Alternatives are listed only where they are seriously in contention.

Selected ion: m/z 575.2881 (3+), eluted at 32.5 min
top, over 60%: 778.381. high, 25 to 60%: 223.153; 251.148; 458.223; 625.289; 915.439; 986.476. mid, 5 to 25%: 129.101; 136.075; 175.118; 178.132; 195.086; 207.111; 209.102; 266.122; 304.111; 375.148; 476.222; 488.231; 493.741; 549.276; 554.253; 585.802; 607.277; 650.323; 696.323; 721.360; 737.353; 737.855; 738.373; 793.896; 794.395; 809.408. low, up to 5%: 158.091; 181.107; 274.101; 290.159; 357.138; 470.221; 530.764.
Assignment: HLTSDAIAHGATTC[Carbamidomethyl]LR (prob. 0.99)
Molecular formula: C71H118N24O24S
Monoisotopic mass: 1722.8472 Da
Explained intensity: 89%
Protein match: Huntingtin-interacting protein 1 (HIP1, O00291)
Location: 697-712
Taxon: Homo sapiens
Observed mass: 1722.842 Da
Order taken from the database: T3-D5, T13-L15
Marked peaks: {"y_1": 175.118, "y_4": 549.276, "y_5": 650.323, "y_6": 721.360, "y_7": 778.381, "y_8": 915.439, "y_8^2": 458.223, "y_9": 986.476, "y_9^2": 493.741, "y_11^2": 585.802, "y_14^2": 737.353, "y_15^2": 793.896, "b_2": 251.148, "b_5": 554.253, "b_6": 625.289, "b_7": 738.373, "b_8": 809.408, "y_1-NH3": 158.091, "b_6-H2O": 607.277, "a_2": 223.153, "int AH-CO": 181.107, "int HG": 195.086, "int AH": 209.102, "int AHG": 266.122, "int SDA": 274.101, "int TSD": 304.111, "int TSDA": 375.148, "y_14^2 isotope": 737.855, "y_15^2 isotope": 794.395}

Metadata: In terms of species, the sample is from Homo sapiens. Sample details: clinical group: histologically normal; time: fetal; material: liver; extract: basic reversed-phase peptide fractionation; method: basic reversed-phase fractionation, LTQ Orbitrap Elite; fraction: 04. MS/MS fragmentation: HCD.